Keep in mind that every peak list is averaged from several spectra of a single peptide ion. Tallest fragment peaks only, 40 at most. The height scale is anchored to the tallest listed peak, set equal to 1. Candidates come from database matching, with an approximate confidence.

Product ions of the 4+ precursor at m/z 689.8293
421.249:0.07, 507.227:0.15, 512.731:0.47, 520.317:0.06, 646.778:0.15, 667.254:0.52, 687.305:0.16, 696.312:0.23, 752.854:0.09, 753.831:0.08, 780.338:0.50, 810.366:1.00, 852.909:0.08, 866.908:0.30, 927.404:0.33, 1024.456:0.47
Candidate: LHAVVDAC[+57.0215]HSDSVLDLPFLC[+57.0215]NMSR, 0.90
Mods: carbamidomethylation on C8 and carbamidomethylation on C20 | Elemental formula: C117H186N34O37S3 | Monoisotopic mass: 2755.2880 Da | Intensity explained: 97% | Bonds covered: 11 of 23
Ions assigned:
m/z 507.23: y4
m/z 667.25: y5
m/z 780.34: y6
m/z 927.40: y7
m/z 1024.46: y8
m/z 512.73: y8^2+
m/z 421.25: b4
m/z 520.32: b5
m/z 646.78: b12^2+
m/z 696.31: b13^2+
m/z 752.85: b14^2+
m/z 810.37: b15^2+
m/z 866.91: b16^2+
m/z 687.31: b13-H2O^2+

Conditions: Organism: Zea mays. The experiment used CID for fragmentation.